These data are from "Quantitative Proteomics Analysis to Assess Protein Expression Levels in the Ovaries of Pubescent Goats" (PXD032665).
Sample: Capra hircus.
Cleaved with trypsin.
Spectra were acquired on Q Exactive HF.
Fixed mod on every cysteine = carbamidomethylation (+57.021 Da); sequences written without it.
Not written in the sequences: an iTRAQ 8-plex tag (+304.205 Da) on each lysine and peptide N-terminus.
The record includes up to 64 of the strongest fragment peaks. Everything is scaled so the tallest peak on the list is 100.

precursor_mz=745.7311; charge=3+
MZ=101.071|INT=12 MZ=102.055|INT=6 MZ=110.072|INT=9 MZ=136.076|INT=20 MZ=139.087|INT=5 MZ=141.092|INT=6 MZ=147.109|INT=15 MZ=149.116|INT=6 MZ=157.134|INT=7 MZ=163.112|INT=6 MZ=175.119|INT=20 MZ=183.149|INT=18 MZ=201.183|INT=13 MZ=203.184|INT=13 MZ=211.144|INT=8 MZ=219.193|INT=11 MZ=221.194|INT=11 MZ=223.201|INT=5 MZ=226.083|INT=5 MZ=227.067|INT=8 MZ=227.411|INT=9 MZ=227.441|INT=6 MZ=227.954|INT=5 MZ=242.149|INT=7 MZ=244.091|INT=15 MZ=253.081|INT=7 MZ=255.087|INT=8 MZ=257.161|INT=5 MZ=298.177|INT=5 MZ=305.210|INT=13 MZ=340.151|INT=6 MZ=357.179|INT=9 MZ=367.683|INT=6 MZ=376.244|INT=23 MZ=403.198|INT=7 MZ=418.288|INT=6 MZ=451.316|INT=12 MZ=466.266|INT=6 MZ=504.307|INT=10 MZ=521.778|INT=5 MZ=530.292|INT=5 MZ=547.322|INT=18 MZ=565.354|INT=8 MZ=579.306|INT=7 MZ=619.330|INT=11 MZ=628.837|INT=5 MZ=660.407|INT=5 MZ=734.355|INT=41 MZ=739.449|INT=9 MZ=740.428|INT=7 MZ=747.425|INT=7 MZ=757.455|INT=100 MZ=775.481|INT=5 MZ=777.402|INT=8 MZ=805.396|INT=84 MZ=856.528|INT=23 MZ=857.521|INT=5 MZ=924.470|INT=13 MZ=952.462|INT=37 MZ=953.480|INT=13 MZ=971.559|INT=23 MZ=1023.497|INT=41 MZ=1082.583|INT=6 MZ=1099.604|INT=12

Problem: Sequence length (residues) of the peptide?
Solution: Number of residues: 18.

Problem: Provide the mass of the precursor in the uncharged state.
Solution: Neutral mass = 3 × (m/z − 1.00728) = 2234.171 Da.

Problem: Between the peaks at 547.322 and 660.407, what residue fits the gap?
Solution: Between the peaks lies a gap of 113.085, matching leucine or isoleucine (L/I), for which the residue mass is 113.084.

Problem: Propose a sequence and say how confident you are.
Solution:
1) AQDDAFALQDVPLSSVVR | 0.99

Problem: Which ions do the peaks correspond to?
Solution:
101.071,immonium Q
175.119,y1
183.149,int(PL-CO)
211.144,int(PL)
242.149,int(LQ)
244.091,int(QD)
257.161,y2-NH3
298.177,int(PLS)
305.210,cleaved tag
376.244,b1
504.307,b2
530.292,y5-NH3
547.322,y5
619.330,b3
660.407,y6
734.355,b4
739.449,y7-H2O
740.428,y7-NH3
757.455,y7
777.402,a5
805.396,b5
856.528,y8
924.470,a6
952.462,b6
971.559,y9
1023.497,b7
1082.583,y10-NH3
1099.604,y10